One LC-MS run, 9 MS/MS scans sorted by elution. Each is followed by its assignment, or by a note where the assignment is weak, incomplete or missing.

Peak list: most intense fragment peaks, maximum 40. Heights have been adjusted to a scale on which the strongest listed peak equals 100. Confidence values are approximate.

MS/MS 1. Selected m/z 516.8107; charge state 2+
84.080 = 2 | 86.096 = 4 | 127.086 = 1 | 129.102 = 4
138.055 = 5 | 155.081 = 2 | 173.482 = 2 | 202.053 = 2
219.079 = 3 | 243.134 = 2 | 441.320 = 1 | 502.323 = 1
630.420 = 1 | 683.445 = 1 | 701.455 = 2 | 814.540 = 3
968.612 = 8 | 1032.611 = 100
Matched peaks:
502.323 y4
630.420 y5
701.455 y6
814.540 y7
219.079 b2
243.134 y2-H2O
683.445 y6-H2O
155.081 b2-CH4SO
1032.611 precursor
84.080 K-NH3 immonium
86.096 L/I immonium
Peptide call: AM(+15.99)LAKKLEL - probable, 90%
Modifications: oxidation on M2
Explained intensity: 84%
From protein: Ribonuclease 3 (DROSHA, Q9NRR4)
Stretches of unproven order: A1-M2, K6-L9

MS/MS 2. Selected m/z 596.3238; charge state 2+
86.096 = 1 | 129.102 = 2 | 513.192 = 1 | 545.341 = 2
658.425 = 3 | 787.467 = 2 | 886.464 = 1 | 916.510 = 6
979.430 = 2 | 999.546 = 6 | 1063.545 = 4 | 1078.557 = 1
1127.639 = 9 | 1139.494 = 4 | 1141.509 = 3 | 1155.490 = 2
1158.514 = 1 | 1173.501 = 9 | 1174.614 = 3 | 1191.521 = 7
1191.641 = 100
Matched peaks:
545.341 y5
658.425 y6
787.467 y7
916.510 y8
1063.545 y9
999.546 y9-CH4SO
1191.641 precursor
86.096 L/I immonium
Peptide call: KM(+15.99)EEIGRISI - probable, 90%
Modifications: oxidation on M2
Explained intensity: 73%
Stretches of unproven order: G6-I10

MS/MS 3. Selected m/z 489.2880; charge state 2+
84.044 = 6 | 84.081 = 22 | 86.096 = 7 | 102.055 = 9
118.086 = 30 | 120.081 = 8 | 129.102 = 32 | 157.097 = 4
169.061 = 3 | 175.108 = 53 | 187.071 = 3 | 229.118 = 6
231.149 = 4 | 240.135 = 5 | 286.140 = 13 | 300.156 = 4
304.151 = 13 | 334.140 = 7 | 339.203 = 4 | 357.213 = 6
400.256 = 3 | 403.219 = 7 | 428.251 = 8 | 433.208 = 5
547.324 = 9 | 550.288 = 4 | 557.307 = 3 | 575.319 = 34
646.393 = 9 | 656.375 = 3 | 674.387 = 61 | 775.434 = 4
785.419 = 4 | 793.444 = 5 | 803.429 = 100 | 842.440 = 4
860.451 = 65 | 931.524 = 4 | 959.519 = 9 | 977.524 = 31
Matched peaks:
118.086 y1
793.444 y7
300.156 b3
357.213 b7++
775.434 y7-H2O
84.081 K-NH3 immonium
86.096 L/I immonium
120.081 F immonium
Peptide call: IADATKIFV - favoured, 80%; alternatively LKDAFSLLA - outside chance, 5%; alternatively anything else - outside chance, 15%
Probably co-isolated: KLDAFVEGV [z=2] - y2 175.108, y3 304.151, y4 403.219, b4 428.251, y5 550.288, b5 575.319, b6 674.387, b7 803.429, b8 860.451

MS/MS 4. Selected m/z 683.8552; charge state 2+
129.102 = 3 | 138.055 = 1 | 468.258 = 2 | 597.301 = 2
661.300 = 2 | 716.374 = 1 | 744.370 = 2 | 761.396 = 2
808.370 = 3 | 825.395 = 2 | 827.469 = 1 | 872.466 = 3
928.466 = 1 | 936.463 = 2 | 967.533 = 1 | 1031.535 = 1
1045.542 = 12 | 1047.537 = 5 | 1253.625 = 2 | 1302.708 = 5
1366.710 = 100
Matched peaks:
661.300 b5
808.370 b6
936.463 b7
597.301 y10-NH3++
468.258 b4-CH4SO
744.370 b6-CH4SO
872.466 b7-CH4SO
1031.535 b8-H2O
1366.710 precursor
Peptide call: RLM(+15.99)DEFKIGEL - probable, 90%
Modifications: oxidation on M3
Explained intensity: 77%
From protein: DNA-dependent protein kinase catalytic subunit (PRKDC, P78527)
Stretches of unproven order: R1-E5, I8-L11

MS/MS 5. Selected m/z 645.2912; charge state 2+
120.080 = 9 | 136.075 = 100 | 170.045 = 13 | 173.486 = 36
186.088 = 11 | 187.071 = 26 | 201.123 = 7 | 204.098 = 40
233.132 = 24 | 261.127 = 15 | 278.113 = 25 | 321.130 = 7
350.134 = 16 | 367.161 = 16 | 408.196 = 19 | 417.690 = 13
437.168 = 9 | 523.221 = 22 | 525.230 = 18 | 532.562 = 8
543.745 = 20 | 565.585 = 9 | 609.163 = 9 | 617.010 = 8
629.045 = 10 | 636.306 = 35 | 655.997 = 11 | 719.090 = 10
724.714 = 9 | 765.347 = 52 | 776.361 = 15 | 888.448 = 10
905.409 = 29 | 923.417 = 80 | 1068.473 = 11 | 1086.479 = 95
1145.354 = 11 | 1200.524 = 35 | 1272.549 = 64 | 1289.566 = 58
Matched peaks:
204.098 y2
367.161 y3
525.230 y5
261.127 b2
408.196 b3
523.221 b4
636.306 b5
765.347 b6
923.417 b8
1086.479 b9
1200.524 b10
186.088 y2-H2O
187.071 y2-NH3
350.134 y3-NH3
905.409 b8-H2O
1068.473 b9-H2O
233.132 a2
1289.566 precursor
278.113 int(YN)
120.080 F immonium
136.075 Y immonium
Peptide call: M(+15.99)LFDLESAYNA - secure, 99%
Modifications: oxidation on M1
Explained intensity: 73%
From protein: Vacuolar protein sorting-associated protein 28 homolog (VPS28, Q9UK41)
Stretches of unproven order: M1-L2, S7-A8

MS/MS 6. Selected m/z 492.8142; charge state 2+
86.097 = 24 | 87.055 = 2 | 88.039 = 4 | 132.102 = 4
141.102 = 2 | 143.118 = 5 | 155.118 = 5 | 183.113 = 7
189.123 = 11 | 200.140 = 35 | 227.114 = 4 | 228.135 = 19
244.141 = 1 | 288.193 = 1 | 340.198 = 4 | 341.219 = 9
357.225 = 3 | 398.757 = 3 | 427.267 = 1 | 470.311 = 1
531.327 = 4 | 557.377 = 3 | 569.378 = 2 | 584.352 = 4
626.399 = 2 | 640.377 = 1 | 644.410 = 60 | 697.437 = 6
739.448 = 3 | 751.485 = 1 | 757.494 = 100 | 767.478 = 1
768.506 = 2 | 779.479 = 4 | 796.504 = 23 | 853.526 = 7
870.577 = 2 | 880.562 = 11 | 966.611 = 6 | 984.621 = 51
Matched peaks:
132.102 y1
189.123 y2
288.193 y3
557.377 y5
644.410 y6
757.494 y7
870.577 y8
228.135 b2
341.219 b3
584.352 b5
697.437 b6
796.504 b7
398.757 b7++
853.526 b8
427.267 b8++
626.399 y6-H2O
779.479 b7-NH3
87.055 a1
200.140 a2
768.506 a7
984.621 precursor
244.141 int(SR)
357.225 int(ISR)
470.311 int(LISR)
86.097 L/I immonium
Peptide call: NLISRLVGI - secure, 99%
Modifications: none
Explained intensity: 86%
From protein: Protein SDA1 homolog (SDAD1, Q9NVU7)
Stretches of unproven order: none

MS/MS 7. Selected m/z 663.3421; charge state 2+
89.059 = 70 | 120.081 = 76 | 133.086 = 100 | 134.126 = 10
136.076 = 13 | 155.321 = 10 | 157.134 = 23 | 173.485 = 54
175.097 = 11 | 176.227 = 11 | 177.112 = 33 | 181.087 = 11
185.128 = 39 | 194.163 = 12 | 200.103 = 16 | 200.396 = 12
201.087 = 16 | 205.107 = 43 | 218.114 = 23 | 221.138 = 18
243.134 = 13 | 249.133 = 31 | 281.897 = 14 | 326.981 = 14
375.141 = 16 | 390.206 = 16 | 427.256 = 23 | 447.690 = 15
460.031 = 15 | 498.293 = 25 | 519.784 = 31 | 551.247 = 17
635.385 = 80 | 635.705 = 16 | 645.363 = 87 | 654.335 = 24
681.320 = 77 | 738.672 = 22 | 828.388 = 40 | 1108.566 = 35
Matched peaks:
218.114 y2
681.320 y7
828.388 y8
185.128 b2
427.256 b4
498.293 b5
645.363 b6
1108.566 b11
200.103 y2-H2O
201.087 y2-NH3
157.134 a2
654.335 precursor-H2O++
243.134 int(LE)
120.081 F immonium
Peptide call: ALLEAFGTTGFQA - probable, 90%
Modifications: none
Explained intensity: 43%
From protein: Deoxyhypusine synthase (DHPS, P49366)
Stretches of unproven order: A1-L2, L3-E4, G7-F11, Q12-A13

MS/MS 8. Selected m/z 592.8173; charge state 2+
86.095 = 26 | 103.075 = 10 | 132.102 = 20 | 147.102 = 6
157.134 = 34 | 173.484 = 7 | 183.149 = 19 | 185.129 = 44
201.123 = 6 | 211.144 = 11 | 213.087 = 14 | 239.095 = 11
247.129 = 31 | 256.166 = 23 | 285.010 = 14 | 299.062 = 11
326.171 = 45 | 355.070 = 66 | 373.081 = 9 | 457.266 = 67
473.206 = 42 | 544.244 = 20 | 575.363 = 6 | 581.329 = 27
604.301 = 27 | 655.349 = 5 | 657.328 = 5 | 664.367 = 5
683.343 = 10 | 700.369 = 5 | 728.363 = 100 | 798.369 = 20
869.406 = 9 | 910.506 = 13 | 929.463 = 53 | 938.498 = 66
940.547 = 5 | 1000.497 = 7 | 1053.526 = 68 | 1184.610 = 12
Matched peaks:
132.102 y1
247.129 y2
457.266 y4
604.301 y5
929.463 y8
1000.497 y9
185.129 b2
256.166 b3
581.329 b6
728.363 b7
938.498 b9
1053.526 b10
664.367 b7-CH4SO
157.134 a2
700.369 a7
910.506 a9
183.149 int(PL-CO)
211.144 int(PL)
213.087 int(PD)
326.171 int(PDL)
473.206 int(PDLM(+15.99))
683.343 int(PDLM(+15.99)PL)
86.095 L/I immonium
Peptide call: ALAPDLM(+15.99)PLDL - secure, 99%
Modifications: oxidation on M7
Explained intensity: 77%
From protein: Zinc finger protein 516 (ZNF516, Q92618)
Stretches of unproven order: A1-L2, P4-L6, P8-L9

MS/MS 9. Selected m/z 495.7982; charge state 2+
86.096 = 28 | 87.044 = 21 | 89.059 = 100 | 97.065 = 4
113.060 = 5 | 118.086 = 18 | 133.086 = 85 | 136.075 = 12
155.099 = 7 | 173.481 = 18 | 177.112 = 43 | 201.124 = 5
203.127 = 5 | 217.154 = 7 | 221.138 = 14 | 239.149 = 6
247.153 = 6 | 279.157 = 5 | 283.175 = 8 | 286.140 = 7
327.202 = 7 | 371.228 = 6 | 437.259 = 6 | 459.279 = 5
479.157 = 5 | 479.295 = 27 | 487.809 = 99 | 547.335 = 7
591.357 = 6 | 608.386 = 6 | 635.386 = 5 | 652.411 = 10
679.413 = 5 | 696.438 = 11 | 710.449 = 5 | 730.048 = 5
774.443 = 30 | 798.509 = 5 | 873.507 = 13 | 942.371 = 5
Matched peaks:
118.086 y1
217.154 y2
774.443 b7
873.507 b8
86.096 L/I immonium
136.075 Y immonium
Peptide call: VLDGLLYVV - probable, 85%; alternatively anything else - outside chance, 15%
Modifications: none
Explained intensity: 16%
From protein: Kelch-like protein 21 (KLHL21, Q9UJP4)
Stretches of unproven order: V1-Y7

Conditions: The analysed material came from Homo sapiens. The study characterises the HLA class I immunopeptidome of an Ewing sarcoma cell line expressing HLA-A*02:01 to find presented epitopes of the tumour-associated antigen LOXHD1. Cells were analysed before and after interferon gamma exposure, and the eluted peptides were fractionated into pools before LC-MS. Conditions of this sample: run type: fraction series; strain: SK-N-MC expressing HLA-A*02:01; material: cells; health: Ewing sarcoma; treatment: untreated; extract: HLA class I peptides (bb7.2 immunoprecipitation); fraction: 2. Digestion: none; peptides measured without protease treatment. Mass spectrometer used: Orbitrap Fusion.